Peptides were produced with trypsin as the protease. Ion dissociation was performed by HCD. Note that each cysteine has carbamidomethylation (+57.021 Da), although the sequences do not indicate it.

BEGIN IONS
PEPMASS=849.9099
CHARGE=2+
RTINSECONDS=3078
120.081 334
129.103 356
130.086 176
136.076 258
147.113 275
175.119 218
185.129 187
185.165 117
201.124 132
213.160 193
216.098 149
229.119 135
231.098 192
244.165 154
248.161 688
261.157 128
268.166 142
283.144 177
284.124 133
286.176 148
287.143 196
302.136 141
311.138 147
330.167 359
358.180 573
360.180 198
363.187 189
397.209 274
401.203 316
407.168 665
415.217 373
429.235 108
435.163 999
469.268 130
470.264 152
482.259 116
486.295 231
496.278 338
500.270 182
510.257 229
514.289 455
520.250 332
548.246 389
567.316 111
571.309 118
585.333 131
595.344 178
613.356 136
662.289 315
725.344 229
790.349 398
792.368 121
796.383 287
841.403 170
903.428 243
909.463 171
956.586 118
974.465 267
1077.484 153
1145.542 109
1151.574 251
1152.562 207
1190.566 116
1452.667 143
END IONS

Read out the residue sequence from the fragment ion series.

The 2+ precursor at m/z 849.9099 corresponds to a neutral mass of 1697.805 Da.

With water plus a proton (19.018) as the starting point, the y ladder from the C-terminus reads:
y1 147.113: +128.095 = K
y2 248.161: +101.048 = T
y3 363.187: +115.026 = D
y4 510.257: +147.070 = F
y6 725.344: +215.087 = possibly N + T, or Q + S
y7 796.383: +71.039 = A
y8 909.463: +113.080 = L/I
y10 1151.574: +242.111 = possibly E + L/I, or N + Q
From the end of the y ladder to the whole peptide (MH+): 547.24 = a gap, left open

b fragments, read from the N-terminus, starting with one proton (1.007):
b(n) 435.163: +434.156 = a gap, left open
b(n) 548.246: +113.083 = L/I
b(n) 662.289: +114.043 = N
b(n) 790.349: +128.060 = Q
b(n) 903.428: +113.079 = L/I
b(n) 974.465: +71.037 = A

These singly charged ions give only part of the sequence: (434.156 Da)LNQLA(215.087 Da)FDTK. Each L may be isoleucine.

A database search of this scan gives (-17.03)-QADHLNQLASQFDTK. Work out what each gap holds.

(-17.03)-QADH accounts for the 434.156 gap (calc. 434.155).
SQ accounts for the 215.087 gap (calc. 215.091).
The peptide's calculated mass is 1697.801 Da.

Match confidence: 0.99
Annotated peaks: y1 +K = 147.113; y2 +T = 248.161; y3 +D = 363.187; y4 +F = 510.257; y6 +SQ = 725.344; y7 +A = 796.383; y8 +L = 909.463; y10 +NQ = 1151.574; b4 = 435.163; b5 +L = 548.246; b6 +N = 662.289; b7 +Q = 790.349; b8 +L = 903.428; b9 +A = 974.465; y1-H2O = 129.103; y1-NH3 = 130.086; a4 = 407.168; a5 = 520.250; parent-NH3++ = 841.403; imm F = 120.081